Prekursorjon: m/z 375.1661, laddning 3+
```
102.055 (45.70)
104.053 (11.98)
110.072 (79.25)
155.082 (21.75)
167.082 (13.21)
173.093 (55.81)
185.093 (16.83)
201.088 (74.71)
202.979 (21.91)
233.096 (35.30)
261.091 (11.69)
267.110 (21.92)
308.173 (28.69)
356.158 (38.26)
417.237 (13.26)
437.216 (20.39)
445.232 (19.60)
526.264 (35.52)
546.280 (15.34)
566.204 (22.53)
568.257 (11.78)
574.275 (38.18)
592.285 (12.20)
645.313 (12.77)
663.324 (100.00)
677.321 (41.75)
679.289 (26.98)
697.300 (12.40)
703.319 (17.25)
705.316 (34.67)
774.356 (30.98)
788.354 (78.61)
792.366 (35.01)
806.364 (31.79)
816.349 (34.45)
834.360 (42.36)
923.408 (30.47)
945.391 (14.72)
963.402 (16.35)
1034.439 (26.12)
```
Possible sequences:
1. AEMEHGLHEA, probability 99%
Modified residues: none | Calculated mass: 1122.4764 Da | Mass error: +0.1 ppm | Bond coverage: 6 of 9 | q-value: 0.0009 | Neutral mass: 1122.476 Da
Annotated peaks: {"y3": 356.158, "y5": 526.264, "y6": 663.324, "y7": 792.366, "y8": 923.408, "b2": 201.088, "b9": 1034.439, "y6-H2O": 645.313, "y7-H2O": 774.356, "a2": 173.093, "internal-EM-CO": 233.096, "internal-EM": 261.091, "internal-EH": 267.110, "internal-HGL": 308.173, "internal-EHGL": 437.216, "internal-HGLH": 445.232, "immonium E": 102.055, "immonium M": 104.053, "immonium H": 110.072}

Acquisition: Source organism: Homo sapiens. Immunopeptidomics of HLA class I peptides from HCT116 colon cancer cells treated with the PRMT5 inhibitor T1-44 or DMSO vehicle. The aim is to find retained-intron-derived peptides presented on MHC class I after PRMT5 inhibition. The peptides were measured without protease digestion. The mass spectrometer used for acquisition was Orbitrap Fusion Lumos.